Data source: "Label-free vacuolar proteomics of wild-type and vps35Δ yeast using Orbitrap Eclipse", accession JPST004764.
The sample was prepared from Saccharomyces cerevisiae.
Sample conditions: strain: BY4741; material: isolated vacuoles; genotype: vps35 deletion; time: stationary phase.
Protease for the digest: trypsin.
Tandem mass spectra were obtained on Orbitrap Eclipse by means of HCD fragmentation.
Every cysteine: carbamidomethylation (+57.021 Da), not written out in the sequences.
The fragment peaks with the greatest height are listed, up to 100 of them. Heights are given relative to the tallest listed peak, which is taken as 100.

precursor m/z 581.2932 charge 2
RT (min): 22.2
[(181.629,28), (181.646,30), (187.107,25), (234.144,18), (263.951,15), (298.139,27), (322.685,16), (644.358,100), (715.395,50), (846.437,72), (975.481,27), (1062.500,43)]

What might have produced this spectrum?
VSEMAPDVVSK, confident

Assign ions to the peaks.
y2 234.144, y6 644.358, y6++ 322.685, y7 715.395, y8 846.437, y9 975.481, y10 1062.500, b2 187.107, b3-H2O 298.139

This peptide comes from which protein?
Protein SNQ2 (SNQ2, P32568), residues 67 to 77.